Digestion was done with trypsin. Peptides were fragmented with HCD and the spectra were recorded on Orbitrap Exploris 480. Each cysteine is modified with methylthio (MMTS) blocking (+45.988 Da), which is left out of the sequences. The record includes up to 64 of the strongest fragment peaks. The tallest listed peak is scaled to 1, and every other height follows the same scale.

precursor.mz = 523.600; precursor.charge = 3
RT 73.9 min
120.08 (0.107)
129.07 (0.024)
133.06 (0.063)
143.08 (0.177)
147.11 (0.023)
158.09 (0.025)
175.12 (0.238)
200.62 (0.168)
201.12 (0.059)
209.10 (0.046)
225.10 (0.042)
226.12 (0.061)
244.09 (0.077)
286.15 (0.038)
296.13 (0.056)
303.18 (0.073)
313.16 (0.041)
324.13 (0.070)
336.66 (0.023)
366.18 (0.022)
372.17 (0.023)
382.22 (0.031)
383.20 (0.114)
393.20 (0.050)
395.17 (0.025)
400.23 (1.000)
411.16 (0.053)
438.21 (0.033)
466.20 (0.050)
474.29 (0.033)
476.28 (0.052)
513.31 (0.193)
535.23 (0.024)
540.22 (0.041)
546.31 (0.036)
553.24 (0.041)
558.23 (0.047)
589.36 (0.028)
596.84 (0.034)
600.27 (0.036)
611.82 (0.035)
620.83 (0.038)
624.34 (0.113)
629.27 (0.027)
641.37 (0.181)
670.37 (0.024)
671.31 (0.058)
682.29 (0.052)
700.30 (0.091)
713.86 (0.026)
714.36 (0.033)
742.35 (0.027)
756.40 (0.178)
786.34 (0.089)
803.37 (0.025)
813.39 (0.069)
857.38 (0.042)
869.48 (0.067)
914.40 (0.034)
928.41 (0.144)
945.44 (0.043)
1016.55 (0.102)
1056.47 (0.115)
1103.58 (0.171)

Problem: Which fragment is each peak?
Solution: y1 = 175.12 | y2 = 303.18 | y3 = 400.23 | y3^2 = 200.62 | y4 = 513.31 | y5 = 641.37 | y6 = 756.40 | y7 = 869.48 | y8 = 1016.55 | y9 = 1103.58 | y10^2 = 620.83 | y12^2 = 713.86 | b2 = 143.08 | b5 = 466.20 | b6 = 553.24 | b7 = 700.30 | b8 = 813.39 | b9 = 928.41 | b10 = 1056.47 | y1-NH3 = 158.09 | y2-NH3 = 286.15 | y3-H2O = 382.22 | y3-NH3 = 383.20 | y5-NH3 = 624.34 | y10-H2O^2 = 611.82 | b6-H2O = 535.23 | b7-H2O = 682.29 | a5 = 438.21 | int(AH) = 209.10 | int(HS) = 225.10 | int(PQ) = 226.12 | int(DQ) = 244.09 | int(AHS) = 296.13 | int(N[+0.9840]AH) = 324.13 | int(HSF) = 372.17 | int(AN[+0.9840]AH) = 395.17 | int(N[+0.9840]AHS) = 411.16 | imm F = 120.08 | y12^2 iso1 = 714.36

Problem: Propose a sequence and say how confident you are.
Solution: AAN[+0.9840]AHSFIDQLPQR
Confidence in the match: strong, 95%

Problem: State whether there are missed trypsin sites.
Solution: None present.

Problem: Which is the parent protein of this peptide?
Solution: Uncharacterized protein (Mp_3g11830, A0AAF6AZU5), residues 524 to 537 (not unique: other genes encoding it, 1).

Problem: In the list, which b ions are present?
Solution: b2, b5, b6, b7, b8, b9 and b10.